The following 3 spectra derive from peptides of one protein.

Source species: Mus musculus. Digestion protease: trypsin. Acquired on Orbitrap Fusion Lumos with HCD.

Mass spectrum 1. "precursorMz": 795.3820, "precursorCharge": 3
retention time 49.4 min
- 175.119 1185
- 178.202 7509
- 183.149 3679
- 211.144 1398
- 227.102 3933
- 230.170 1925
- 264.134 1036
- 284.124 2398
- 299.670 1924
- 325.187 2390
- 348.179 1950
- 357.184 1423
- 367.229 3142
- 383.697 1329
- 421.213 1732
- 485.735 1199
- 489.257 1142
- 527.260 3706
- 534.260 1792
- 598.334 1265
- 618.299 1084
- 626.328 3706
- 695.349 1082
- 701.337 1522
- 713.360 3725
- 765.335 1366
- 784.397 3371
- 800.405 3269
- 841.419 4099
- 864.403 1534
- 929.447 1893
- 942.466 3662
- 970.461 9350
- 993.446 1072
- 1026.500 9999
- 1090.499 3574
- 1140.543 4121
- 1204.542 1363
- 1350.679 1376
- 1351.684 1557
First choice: (tmt)-HC(cam)VSAGEPINPEVM(ox)EQWR
Posterior probability: 99%
Other possibilities: n/a
Annotation:
* 175.119 = y1
* 183.149 = int(PI-CO)
* 211.144 = int(PI)
* 227.102 = int(EP)
* 230.170 = cleaved tag
* 264.134 = b2^2
* 284.124 = int(GEP)
* 325.187 = int(PIN)
* 348.179 = b4-H2O^2
* 357.184 = b4^2
* 367.229 = b1
* 383.697 = b5-H2O^2
* 421.213 = b6^2
* 485.735 = b7^2
* 489.257 = y3
* 527.260 = b2
* 534.260 = b8^2
* 598.334 = a3
* 618.299 = y4
* 626.328 = b3
* 695.349 = b4-H2O
* 701.337 = y5-CH4SO
* 713.360 = b4
* 765.335 = y5
* 784.397 = b5
* 800.405 = y6-CH4SO
* 841.419 = b6
* 864.403 = y6
* 929.447 = y16^2
* 942.466 = a7
* 970.461 = b7
* 993.446 = y7
* 1026.500 = y8-CH4SO
* 1090.499 = y8
* 1140.543 = y9-CH4SO
* 1204.542 = y9
* 1350.679 = y11-CH4SO
* 1351.684 = y11-CH4SO M+1

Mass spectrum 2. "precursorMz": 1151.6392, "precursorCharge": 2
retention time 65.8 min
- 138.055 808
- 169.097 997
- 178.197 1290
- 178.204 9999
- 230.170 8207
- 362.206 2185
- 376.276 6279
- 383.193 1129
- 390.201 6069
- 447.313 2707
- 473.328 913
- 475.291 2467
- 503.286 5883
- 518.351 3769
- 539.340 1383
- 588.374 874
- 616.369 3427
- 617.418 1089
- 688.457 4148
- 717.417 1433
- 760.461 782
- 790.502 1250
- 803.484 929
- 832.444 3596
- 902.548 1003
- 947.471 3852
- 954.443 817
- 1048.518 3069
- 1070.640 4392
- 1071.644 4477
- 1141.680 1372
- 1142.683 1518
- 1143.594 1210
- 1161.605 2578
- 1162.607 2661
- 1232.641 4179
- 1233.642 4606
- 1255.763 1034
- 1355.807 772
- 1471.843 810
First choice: (tmt)-C(cam)IITDDTLAPAVDAVAAK(tmt)
Posterior probability: 99%
Other possibilities: n/a
Annotation:
* 169.097 = int(AP)
* 230.170 = cleaved tag
* 362.206 = a1
* 376.276 = y1
* 383.193 = int(PAVD)
* 390.201 = b1
* 447.313 = y2
* 475.291 = a2
* 503.286 = b2
* 518.351 = y3
* 588.374 = a3
* 616.369 = b3
* 617.418 = y4
* 688.457 = y5
* 717.417 = b4
* 803.484 = y6
* 832.444 = b5
* 902.548 = y7
* 947.471 = b6
* 1048.518 = b7
* 1070.640 = y9
* 1071.644 = y9 M+1
* 1141.680 = y10
* 1142.683 = y10 M+1
* 1143.594 = b8-H2O
* 1161.605 = b8
* 1162.607 = b8 M+1
* 1232.641 = b9
* 1233.642 = b9 M+1
* 1355.807 = y12

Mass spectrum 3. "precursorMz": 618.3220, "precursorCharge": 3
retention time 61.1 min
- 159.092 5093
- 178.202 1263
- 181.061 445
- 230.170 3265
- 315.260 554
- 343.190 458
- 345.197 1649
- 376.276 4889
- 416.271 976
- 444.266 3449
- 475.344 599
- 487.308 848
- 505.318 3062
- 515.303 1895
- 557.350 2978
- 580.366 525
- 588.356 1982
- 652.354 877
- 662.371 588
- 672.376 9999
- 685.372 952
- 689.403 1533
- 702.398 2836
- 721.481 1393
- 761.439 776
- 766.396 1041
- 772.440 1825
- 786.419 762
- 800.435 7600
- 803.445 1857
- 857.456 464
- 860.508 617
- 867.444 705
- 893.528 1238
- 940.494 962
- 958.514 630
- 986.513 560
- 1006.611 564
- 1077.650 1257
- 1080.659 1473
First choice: (tmt)-DVLDQWTNM(ox)EK(tmt)
Posterior probability: 99%
Other possibilities: n/a
Annotation:
* 159.092 = Imm-W
* 230.170 = cleaved tag
* 345.197 = b1
* 376.276 = y1
* 416.271 = a2
* 444.266 = b2
* 487.308 = y2-H2O
* 505.318 = y2
* 557.350 = b3
* 588.356 = y3-CH4SO
* 652.354 = y3
* 672.376 = b4
* 702.398 = y4-CH4SO
* 766.396 = y4
* 772.440 = a5
* 800.435 = b5
* 803.445 = y5-CH4SO
* 867.444 = y5
* 958.514 = a6
* 986.513 = b6

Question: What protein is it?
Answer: Acyl-coenzyme A synthetase ACSM3, mitochondrial (Acsm3, Q3UNX5).

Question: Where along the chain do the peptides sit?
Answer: DVLDQWTNMEK (57-67), CIITDDTLAPAVDAVAAK (164-181), HCVSAGEPINPEVMEQWR (342-359).

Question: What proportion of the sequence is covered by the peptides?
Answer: Coverage: 47 of 580 residues, 8%.